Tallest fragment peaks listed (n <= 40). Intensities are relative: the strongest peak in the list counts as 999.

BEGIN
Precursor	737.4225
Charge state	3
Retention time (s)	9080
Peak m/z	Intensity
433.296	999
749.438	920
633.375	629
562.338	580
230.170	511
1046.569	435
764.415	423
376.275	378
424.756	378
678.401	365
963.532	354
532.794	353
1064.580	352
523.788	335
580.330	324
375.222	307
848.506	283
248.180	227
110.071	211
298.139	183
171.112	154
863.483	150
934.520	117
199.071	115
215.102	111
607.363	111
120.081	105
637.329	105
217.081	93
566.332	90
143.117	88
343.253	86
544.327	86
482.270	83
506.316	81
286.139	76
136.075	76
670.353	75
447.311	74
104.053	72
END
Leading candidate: [+229.1629]-LYTAAVDTIVAVMAEGK[+229.1629], 99%
PTMs: a TMT 6/10/11-plex tag on the N-terminus and a TMT 6/10/11-plex tag on K17; Elemental formula: C94[13C]8H170N20[15N]2O29S; Calculated mass: 2209.2434 Da; Mass error: +1.0 ppm; Explained intensity: 73%; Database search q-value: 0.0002; From protein: Malignant T-cell-amplified sequence 2 (Mcts2, Q9CQ21); Order not fixed by the main ion series: I9-V10
Interpreted peaks: y1 = 376.275; y2 = 433.296; y3 = 562.338; y4 = 633.375; y5 = 764.415; y6 = 863.483; y7 = 934.520; b1 = 343.253; b2 = 506.316; b3 = 607.363; b4 = 678.401; b5 = 749.438; b6 = 848.506; b7 = 963.532; b8 = 1064.580; y3-H2O = 544.327; b8-H2O = 1046.569; AV-CO internal = 143.117; AV internal = 171.112; DT-H2O internal = 199.071; VD internal = 215.102; DT internal = 217.081; AVD internal = 286.139; imm. M = 104.053; imm. Y = 136.075; intact tag = 230.170

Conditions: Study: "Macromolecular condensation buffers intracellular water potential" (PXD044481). The analysed material came from Mus musculus. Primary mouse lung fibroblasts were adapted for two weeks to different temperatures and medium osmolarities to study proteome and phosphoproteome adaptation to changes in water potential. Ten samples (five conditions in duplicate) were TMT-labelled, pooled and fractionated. Sample details: material: primary lung fibroblasts; tmt channels: control, hypoosmotic, hyperosmotic, low temperature, high temperature (duplicates) mixed in one run. Digestion was done with trypsin. Instrument: Q Exactive; fragmentation: HCD.